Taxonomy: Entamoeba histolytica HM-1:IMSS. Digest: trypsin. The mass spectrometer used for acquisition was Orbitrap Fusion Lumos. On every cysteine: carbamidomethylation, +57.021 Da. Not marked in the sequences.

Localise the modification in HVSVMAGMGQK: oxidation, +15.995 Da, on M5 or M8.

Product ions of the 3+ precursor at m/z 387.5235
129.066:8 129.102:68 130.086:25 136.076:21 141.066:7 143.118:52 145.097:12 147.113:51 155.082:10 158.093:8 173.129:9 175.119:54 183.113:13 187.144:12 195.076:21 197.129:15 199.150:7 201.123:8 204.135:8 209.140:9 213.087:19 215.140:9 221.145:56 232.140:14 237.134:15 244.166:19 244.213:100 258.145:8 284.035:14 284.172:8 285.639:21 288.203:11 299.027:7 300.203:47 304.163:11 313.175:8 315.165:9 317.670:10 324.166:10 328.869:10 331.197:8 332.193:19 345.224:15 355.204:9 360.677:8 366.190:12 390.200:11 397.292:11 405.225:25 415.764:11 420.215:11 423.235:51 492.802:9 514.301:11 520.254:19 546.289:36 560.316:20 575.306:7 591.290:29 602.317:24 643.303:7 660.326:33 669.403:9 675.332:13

M5 fits b_5 2+ at 285.639, y_5 at 520.254 and y_6 at 591.290; the alternative, M8, fails to. Assigned site M5: HVSVM[Oxidation]AGMGQK.

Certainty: 99%
Ions assigned: y_1-H2O at 129.102 | y_1-NH3 at 130.086 | y_1 at 147.113 | a_2 at 209.140 | b_2 at 237.134 | y_2-NH3 at 258.145 | b_5 2+ at 285.639 | y_3-NH3 at 315.165 | b_3 at 324.166 | y_3 at 332.193 | prec-CH4SO 3+ at 366.190 | b_4-H2O at 405.225 | b_4 at 423.235 | y_5 at 520.254 | y_6 at 591.290